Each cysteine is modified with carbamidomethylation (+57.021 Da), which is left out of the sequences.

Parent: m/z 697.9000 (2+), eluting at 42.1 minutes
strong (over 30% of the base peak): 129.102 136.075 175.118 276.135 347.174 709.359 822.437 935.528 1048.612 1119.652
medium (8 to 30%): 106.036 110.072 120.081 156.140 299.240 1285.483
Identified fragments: {"y1 +R": 175.118, "y7": 709.359, "y8 +L": 822.437, "y9 +I": 935.528, "y10 +L": 1048.612, "y11 +A": 1119.652, "b2 +M[+15.9949]K": 276.135, "b3 +A": 347.174, "immonium Y": 136.075}
Leading candidate: M[+15.9949]KALILVGGYGTR, probability 90%
Modified residues: oxidation on M1
Elemental formula: C62H107N17O17S
Theoretical neutral mass: 1393.7752 Da
Precursor error: +7.4 ppm
Share of listed intensity explained: 60%
Bond coverage: 6 of 12
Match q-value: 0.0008
Measured neutral mass: 1393.785 Da
Order taken from the database: M1-K2, V7-T12

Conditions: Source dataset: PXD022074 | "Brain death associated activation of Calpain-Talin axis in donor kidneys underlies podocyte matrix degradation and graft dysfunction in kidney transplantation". The specimen is from Homo sapiens. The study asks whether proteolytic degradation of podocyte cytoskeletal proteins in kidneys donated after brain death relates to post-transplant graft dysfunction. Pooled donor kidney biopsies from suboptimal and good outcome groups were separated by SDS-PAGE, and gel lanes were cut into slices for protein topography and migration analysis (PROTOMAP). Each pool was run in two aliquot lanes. Conditions of this sample: run type: fraction series; material: kidney cortex biopsy, pooled; fraction: gel slice 16. Proteins were subjected to digestion with trypsin. The measurements were made on Q Exactive HF.